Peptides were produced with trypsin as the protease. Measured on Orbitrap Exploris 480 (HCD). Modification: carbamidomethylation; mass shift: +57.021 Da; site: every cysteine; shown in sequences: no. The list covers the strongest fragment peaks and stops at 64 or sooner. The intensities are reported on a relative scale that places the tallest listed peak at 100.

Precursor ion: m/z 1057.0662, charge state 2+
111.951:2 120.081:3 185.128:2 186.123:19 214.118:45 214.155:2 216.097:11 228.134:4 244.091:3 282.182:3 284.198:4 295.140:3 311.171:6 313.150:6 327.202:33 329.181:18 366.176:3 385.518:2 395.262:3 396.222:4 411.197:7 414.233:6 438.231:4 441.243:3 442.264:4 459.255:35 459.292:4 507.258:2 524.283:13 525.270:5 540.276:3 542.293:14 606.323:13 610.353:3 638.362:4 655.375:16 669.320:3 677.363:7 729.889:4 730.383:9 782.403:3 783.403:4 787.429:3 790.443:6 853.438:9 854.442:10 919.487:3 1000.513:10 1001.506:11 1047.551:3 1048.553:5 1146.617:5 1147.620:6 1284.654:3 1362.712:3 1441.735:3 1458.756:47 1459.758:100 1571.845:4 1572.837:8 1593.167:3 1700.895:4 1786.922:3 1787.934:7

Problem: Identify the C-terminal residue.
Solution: Lysine (K).

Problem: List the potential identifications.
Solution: NVISQIPSQVQELAFPGSAK (confidence 0.99)

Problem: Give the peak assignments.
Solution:
mz,ion
1458.756,y14
214.118,b2
459.255,y5
327.202,b3
186.123,a2
329.181,internal-ISQ
655.375,b6
542.293,b5
606.323,y6
216.097,internal-SQ
677.363,y7
790.443,y8
1147.620,y11 13C
311.171,internal-ISQ-H2O
313.150,internal-PSQ
414.233,b4
525.270,b5-NH3
1048.553,precursor-NH3²⁺
1146.617,y11
396.222,b4-H2O
228.134,internal-QV
1571.845,y15
442.264,internal-ISQI
729.889,y14²⁺
919.487,y9
1786.922,y17
1441.735,y14-NH3
669.320,internal-PSQVQE
1047.551,y10
295.140,internal-PSQ-H2O
441.243,y5-H2O
540.276,internal-PSQVQ
120.081,Imm-F
185.128,internal-LA

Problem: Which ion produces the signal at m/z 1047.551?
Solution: m/z 1047.551 is y10: the last 10 residues (QELAFPGSAK), charge 1+.

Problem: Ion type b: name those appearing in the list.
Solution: b2, b3, b4, b5 and b6.

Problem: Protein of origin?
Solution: Beta-conglycinin alpha' subunit (CG-1, P11827, Glycine max), residues 561 to 580; the same sequence is also encoded elsewhere (other genes: 3).

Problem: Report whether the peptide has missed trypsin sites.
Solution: Zero.